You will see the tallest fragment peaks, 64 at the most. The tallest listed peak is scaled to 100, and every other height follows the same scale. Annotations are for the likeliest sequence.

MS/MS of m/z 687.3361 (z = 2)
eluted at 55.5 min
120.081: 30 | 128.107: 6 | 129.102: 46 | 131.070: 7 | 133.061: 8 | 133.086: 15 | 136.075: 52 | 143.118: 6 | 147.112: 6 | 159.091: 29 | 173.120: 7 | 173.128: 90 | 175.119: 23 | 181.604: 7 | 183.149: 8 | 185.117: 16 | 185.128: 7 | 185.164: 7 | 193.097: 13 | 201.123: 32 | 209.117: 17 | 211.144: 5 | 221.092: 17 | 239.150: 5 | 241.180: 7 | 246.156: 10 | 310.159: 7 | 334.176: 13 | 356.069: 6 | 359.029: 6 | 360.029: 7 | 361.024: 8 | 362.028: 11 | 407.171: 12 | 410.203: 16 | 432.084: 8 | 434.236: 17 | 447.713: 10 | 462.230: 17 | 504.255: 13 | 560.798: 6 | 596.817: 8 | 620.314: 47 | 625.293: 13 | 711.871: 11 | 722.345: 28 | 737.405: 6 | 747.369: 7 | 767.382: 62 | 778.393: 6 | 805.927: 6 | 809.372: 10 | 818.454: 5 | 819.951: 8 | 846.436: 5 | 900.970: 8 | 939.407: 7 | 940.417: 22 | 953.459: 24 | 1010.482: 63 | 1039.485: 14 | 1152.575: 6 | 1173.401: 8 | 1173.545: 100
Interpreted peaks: {"175.12": "y1 +R", "434.24": "y4 +SAT", "620.31": "y5 +W", "767.38": "y6 +F", "953.46": "y7 +W", "1010.48": "y8 +G", "1173.55": "y9 +Y", "201.12": "b2 +TV", "173.13": "a2", "193.10": "int YG-CO", "221.09": "int YG", "407.17": "int YGW", "120.08": "immonium F", "136.08": "immonium Y", "159.09": "immonium W"}
Possible identities:
- TVYGWFWSATR: very high
Modified residues: none
Chemical formula: C67H88N16O16
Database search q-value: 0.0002
Measured neutral mass: 1372.658 Da

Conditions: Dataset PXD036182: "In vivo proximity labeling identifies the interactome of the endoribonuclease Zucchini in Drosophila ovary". The analysed material came from Drosophila melanogaster. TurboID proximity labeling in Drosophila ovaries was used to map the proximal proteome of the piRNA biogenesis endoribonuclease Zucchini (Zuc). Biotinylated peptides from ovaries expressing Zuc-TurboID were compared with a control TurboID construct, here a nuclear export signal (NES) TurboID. Peptides were generated by digestion with trypsin. These are HCD spectra acquired on Orbitrap Eclipse.